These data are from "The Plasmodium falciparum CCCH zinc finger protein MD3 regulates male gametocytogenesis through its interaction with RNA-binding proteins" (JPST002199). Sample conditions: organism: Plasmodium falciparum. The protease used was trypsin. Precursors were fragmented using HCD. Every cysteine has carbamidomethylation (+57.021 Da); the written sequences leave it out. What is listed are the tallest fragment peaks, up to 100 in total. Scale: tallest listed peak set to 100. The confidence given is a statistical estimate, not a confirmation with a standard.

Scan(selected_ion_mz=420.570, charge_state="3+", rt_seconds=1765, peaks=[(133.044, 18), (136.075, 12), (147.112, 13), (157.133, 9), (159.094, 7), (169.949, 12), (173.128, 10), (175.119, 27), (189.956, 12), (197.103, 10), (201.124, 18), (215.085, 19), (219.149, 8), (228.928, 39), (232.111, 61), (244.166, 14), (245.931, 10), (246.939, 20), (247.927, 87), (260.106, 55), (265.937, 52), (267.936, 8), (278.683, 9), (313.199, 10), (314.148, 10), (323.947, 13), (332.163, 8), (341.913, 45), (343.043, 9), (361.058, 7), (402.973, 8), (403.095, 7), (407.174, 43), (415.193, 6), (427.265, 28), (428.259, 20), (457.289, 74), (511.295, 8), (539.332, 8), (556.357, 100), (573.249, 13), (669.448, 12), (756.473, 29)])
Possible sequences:
- CVFPSIVGRPK - 0.99
Modifications: only the fixed ones; Formula: C57H94N16O14S; Theoretical neutral mass: 1258.6856 Da; Explained intensity: 54%; Backbone bonds with an ion: 8 of 10; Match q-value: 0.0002; Measured neutral mass: 1258.688 Da
Interpreted peaks: 556.357 -> y5+, 457.289 -> y4+, 232.111 -> a2+, 260.106 -> b2+, 407.174 -> b3+, 756.473 -> y7+, 427.265 -> y8++, 133.044 -> a1+, 201.124 -> internal-SI, 244.166 -> y2+, 573.249 -> b5-H2O+, 147.112 -> y1+, 669.448 -> y6+, 173.128 -> internal-SI-CO, 314.148 -> internal-FPS-H2O, 313.199 -> internal-VGR, 278.683 -> y5++, 332.163 -> internal-FPS, 539.332 -> y5-NH3+